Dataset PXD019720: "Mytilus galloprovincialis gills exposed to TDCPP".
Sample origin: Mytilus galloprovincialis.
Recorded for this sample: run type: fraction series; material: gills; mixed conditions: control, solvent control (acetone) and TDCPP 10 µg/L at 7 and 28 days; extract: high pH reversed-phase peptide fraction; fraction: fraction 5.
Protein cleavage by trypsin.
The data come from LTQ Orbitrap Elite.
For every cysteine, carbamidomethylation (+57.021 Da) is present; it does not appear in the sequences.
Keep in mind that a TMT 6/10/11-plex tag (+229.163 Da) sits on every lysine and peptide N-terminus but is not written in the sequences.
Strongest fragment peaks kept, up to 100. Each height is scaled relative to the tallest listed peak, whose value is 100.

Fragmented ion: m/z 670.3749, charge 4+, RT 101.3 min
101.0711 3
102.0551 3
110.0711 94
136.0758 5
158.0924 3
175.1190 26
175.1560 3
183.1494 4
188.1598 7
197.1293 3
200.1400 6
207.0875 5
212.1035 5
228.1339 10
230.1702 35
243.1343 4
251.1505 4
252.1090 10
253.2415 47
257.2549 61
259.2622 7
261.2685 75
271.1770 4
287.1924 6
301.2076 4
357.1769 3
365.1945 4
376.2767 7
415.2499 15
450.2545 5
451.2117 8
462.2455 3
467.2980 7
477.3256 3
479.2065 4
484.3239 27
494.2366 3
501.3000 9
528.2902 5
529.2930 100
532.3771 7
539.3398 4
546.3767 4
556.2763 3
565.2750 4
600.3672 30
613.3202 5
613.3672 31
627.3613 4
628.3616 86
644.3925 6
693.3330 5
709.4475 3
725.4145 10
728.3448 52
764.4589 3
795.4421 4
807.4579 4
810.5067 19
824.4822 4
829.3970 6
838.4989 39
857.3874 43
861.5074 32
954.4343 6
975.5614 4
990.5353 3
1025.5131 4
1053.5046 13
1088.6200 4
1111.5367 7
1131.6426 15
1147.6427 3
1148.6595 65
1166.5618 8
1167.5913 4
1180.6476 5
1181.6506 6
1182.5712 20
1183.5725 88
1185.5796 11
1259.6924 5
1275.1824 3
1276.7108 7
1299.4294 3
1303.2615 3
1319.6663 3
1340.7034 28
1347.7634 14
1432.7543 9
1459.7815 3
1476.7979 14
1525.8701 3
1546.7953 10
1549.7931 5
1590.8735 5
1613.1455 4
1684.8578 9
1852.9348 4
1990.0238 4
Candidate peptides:
* ANNVPIHNLEAQPNLYEKR [99%]
Precursor mass error: -0.0 ppm; Explained intensity: 45%; Cleavages seen: 15 of 18; From protein: Transporter (MGAL_10B032290, A0A8B6HIQ2); Taxon: Mytilus galloprovincialis
Peak annotations:
imm(Q): 101.0711
imm(E): 102.0551
imm(H): 110.0711
imm(Y): 136.0758
y1-NH3: 158.0924
y1: 175.1190
tag ion: 230.1702
b1: 301.2076
internal NLE: 357.1769
internal IHN: 365.1945
b2: 415.2499
internal PIHN: 462.2455
internal HNLE: 494.2366
a3: 501.3000
b3: 529.2930
y2: 532.3771
a4: 600.3672
b4: 628.3616
y3-NH3: 644.3925
b5: 725.4145
y11^2: 795.4421
y4-NH3: 807.4579
a6: 810.5067
y4: 824.4822
b6: 838.4989
b7: 975.5614
y7-NH3: 1131.6426
y7: 1148.6595
y18-H2O^2: 1180.6476
y8-NH3: 1259.6924
y8: 1276.7108
y9: 1347.7634
y10-NH3: 1459.7815
y10: 1476.7979